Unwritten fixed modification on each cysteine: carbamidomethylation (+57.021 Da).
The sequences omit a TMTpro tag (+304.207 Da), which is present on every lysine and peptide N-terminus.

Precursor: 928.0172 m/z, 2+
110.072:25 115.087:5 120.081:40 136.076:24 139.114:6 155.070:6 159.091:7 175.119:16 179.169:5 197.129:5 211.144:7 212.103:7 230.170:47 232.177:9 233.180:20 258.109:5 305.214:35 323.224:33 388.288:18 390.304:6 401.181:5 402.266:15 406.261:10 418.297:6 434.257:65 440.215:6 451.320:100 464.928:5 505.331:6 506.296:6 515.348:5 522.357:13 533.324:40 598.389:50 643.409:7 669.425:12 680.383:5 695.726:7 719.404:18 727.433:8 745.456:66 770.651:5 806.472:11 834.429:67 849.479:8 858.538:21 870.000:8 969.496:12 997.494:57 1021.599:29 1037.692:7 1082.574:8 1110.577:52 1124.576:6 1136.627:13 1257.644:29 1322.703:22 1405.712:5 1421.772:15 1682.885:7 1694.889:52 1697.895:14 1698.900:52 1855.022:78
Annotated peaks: y1+ 451.320; y2+ 598.389; y3+ 745.456; y4+ 858.538; y5+ 1021.599; y6+ 1136.627; y7+ 1322.703; y8+ 1421.772; b1+ 434.257; b2+ 533.324; b3+ 719.404; b4+ 834.429; b5+ 997.494; b6+ 1110.577; b7+ 1257.644; a1+ 406.261; a2+ 505.331; a5+ 969.496; prec+ 1855.022; int VWD 401.181; imm. F 120.081; imm. Y 136.076; imm. W 159.091; intact tag 305.214
Match: EVWDYIFFK
Reliability: 99%
Modified residues: only the fixed ones
Molecular formula: C80[13C]14H133N13[15N]4O21
Monoisotopic mass: 1854.0213 Da
Mass error: -0.8 ppm
Measured neutral mass: 1854.020 Da
Residues the ladder does not order: none

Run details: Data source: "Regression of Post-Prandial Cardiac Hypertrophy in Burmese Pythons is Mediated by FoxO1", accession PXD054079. The sample derives from Python bivittatus. Conditions of this sample: material: heart ventricle tissue; mixed: pooled feeding timepoints (TMT multiplex). Digestion of the proteins employed trypsin. The experiment used Q Exactive HF-X as its mass spectrometer. Where isotope peaks gave a fragment's charge, it was converted to its singly charged m/z.